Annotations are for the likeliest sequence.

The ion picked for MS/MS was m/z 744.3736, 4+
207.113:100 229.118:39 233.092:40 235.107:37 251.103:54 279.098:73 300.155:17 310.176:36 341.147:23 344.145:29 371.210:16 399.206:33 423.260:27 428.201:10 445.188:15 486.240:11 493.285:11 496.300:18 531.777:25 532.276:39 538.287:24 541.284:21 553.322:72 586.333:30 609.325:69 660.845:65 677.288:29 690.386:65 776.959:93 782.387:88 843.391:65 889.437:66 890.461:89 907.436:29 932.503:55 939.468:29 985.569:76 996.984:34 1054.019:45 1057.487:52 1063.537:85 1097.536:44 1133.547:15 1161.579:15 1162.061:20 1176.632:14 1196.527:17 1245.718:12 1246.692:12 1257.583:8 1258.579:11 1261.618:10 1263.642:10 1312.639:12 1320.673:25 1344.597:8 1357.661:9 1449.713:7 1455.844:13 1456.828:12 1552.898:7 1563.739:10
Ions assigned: y(4) 496.300 | y(5) 553.322 | y(6) 690.386 | y(8) 932.503 | y(9) 1063.537 | y(9)(2+) 532.276 | y(10) 1176.632 | y(11) 1263.642 | y(12) 1320.673 | y(12)(2+) 660.845 | y(13) 1449.713 | y(14) 1563.739 | y(14)(2+) 782.387 | y(16)(2+) 889.437 | b(6) 541.284 | b(13) 1312.639 | internal LPGM 399.206 | internal PGMLS 486.240
Proposed peptide: AALPGMLSELDVDVNEGSLMELHGHIAR
Assignment confidence: probable, 90%
Could also be: nothing close
Molecular formula: C127H208N36O42S2
Precursor mass error: -1.2 ppm
Matched intensity: 33%
Bond coverage: 13 of 27
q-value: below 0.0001
Apparently also in the isolation window: SFSLDEPPLFIPDNIATVKK, 3+, precursor 744.40. Ions: b(2) 235.107 | y(9) 985.569 | b(10) 1133.547 | y(11) 1245.718 | y(14) 1552.898

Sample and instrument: Sample: Mus musculus. Cleaved with trypsin. Instrument: Q Exactive HF-X; fragmentation: HCD.